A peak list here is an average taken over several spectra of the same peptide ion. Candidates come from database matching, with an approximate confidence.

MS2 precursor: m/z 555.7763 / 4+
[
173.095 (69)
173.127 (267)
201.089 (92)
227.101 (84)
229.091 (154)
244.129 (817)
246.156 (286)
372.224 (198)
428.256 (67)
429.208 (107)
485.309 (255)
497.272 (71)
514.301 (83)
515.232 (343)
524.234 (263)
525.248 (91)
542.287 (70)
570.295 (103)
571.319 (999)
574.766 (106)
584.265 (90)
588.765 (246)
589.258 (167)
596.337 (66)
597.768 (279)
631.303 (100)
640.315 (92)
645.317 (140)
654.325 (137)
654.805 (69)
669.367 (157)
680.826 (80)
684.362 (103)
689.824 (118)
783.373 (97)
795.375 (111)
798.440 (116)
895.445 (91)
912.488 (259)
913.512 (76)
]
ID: EAYFQRHDFIANGGELKPQ (almost certain)
Formula: C100H146N28O30; Calculated mass: 2219.0760 Da; Matched intensity: 53%; Bond coverage: 9 of 18; Source protein: Intermembrane phospholipid transport system lipoprotein MlaA (mlaA, P76506); Protein positions: 215-233; Species: Escherichia coli
Labelled peaks:
y2 244.129
b8-H2O²⁺ 515.232
b9²⁺ 597.768
b8²⁺ 524.234
y4 485.309
b9-H2O²⁺ 588.765
y3 372.224
b9-NH3²⁺ 589.258
NGG internal 229.091
b10-H2O²⁺ 645.317
b10²⁺ 654.325
b11²⁺ 689.824
b6 795.375
b2 201.089
y9-H2O 895.445
y2-NH3 227.101
b11-H2O²⁺ 680.826
a2 173.095
GELK internal 428.256
y5-H2O 596.337

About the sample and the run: The sample derives from Escherichia coli. How were the ions fragmented? By HCD.